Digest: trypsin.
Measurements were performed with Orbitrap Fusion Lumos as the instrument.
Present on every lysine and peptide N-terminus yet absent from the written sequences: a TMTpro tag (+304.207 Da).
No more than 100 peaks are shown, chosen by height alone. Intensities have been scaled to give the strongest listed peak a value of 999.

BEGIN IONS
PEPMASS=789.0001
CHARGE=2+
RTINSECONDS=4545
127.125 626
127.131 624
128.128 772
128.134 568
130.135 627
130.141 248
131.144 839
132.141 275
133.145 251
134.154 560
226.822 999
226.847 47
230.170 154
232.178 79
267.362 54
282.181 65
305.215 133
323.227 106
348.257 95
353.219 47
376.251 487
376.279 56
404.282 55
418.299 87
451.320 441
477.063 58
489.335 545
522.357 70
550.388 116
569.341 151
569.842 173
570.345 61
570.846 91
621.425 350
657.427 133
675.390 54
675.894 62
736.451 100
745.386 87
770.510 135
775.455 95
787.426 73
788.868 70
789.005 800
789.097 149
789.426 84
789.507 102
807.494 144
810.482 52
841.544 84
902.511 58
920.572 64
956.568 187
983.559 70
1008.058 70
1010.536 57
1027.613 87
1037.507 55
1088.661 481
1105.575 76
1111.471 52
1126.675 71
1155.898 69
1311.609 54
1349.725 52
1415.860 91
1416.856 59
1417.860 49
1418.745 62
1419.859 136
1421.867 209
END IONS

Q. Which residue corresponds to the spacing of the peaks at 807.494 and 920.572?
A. A residue mass of 113.084, that of leucine or isoleucine (L/I), matches the observed gap of 113.078.

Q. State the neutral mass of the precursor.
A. Subtract 1.00728 from the m/z and multiply the result by 2: 1575.986 Da.

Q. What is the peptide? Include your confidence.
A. ALPAIADAVK (0.99)

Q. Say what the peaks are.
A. reporter ion at 127.125 | reporter ion at 127.131 | reporter ion at 128.128 | reporter ion at 128.134 | reporter ion at 130.135 | reporter ion at 130.141 | reporter ion at 131.144 | reporter ion at 132.141 | reporter ion at 133.145 | reporter ion at 134.154 | internal LPA at 282.181 | tag ion at 305.215 | a1 at 348.257 | internal PAIA at 353.219 | b1 at 376.251 | y1 at 451.320 | b2 at 489.335 | y2 at 550.388 | y3 at 621.425 | b4 at 657.427 | y4 at 736.451 | b5 at 770.510 | y5 at 807.494 | b6 at 841.544 | y6 at 920.572 | b7 at 956.568 | b8 at 1027.613 | y8 at 1088.661 | b9 at 1126.675